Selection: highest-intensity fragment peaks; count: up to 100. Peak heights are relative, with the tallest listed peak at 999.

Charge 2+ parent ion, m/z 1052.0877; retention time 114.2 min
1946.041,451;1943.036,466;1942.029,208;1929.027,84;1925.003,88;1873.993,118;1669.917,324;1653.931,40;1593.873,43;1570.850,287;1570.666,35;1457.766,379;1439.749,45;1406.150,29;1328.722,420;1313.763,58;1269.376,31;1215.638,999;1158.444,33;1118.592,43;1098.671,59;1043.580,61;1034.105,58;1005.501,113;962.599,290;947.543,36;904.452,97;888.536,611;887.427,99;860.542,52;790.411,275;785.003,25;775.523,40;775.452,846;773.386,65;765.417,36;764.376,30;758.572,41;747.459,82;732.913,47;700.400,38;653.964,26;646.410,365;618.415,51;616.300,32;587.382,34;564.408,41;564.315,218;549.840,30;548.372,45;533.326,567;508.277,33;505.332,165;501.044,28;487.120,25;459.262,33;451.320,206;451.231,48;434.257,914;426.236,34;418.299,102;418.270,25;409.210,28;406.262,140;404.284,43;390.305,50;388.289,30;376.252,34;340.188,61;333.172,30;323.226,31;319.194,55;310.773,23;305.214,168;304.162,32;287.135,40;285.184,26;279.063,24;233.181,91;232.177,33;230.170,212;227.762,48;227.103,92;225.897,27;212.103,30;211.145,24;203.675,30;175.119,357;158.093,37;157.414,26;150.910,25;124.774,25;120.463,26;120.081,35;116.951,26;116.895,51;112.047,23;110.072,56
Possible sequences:
* [+304.2071]-EVIELPLTNPELFQ[+0.9840]R	0.99
PTMs: a TMTpro tag on the N-terminus and deamidation on Q14; Calculated mass: 2102.1584 Da; Precursor mass error: +1.2 ppm; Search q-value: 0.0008; Protein's organism: Homo sapiens; Measured neutral mass: 2102.161 Da; Order taken from the database: P10-E11
Fragment annotation: 175.12: y1; 304.16: y2; 451.23: y3; 564.32: y4; 790.41: y6; 904.45: y7; 1005.50: y8; 1118.59: y9; 1215.64: y10; 1328.72: y11; 1457.77: y12; 1570.85: y13; 1669.92: y14; 434.26: b1; 533.33: b2; 646.41: b3; 775.45: b4; 888.54: b5; 1098.67: b7; 1313.76: b9; 158.09: y1-NH3; 287.14: y2-NH3; 773.39: y6-NH3; 887.43: y7-NH3; 1439.75: y12-H2O; 406.26: a1; 505.33: a2; 618.42: a3; 747.46: a4; 860.54: a5; 1043.58: p-NH3(2+); 211.15: int LP; 212.10: int NP; 227.10: int PE; 340.19: int ELP; 426.24: int PLTN; 616.30: int PELFQ[+0.9840]; 120.08: immonium F; 305.21: intact tag

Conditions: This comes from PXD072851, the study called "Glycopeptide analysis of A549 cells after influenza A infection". Conditions of this sample: organism: Homo sapiens; influenza A virus; strain: A549; material: cells; fraction: F14. enzyme=trypsin. Fragmentation: HCD.